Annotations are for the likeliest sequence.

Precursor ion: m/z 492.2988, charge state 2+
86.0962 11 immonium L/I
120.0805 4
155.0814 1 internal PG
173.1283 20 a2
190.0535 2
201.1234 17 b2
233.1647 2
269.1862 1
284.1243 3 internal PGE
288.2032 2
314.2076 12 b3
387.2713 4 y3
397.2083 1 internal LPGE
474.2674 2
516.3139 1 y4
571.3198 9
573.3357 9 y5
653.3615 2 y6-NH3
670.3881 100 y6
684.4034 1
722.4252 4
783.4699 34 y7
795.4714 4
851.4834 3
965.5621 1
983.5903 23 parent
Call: SILPGELRV
Estimated probability: 80%
Other contenders: SILPVLREG [10%]
The evidence is split between these peptides.
Precursor neutral mass: 982.583 Da

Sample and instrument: Origin (species): Homo sapiens. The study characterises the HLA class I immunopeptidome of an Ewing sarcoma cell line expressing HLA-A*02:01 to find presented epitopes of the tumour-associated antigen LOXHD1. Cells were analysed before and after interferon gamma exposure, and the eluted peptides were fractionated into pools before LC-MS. Sample details: run type: fraction series; strain: SK-N-MC expressing HLA-A*02:01; material: cells; health: Ewing sarcoma; treatment: untreated; extract: HLA class I peptides (bb7.2 immunoprecipitation); fraction: 5. The experiment did not involve protease digestion of the sample. The instrument in this experiment was Orbitrap Fusion.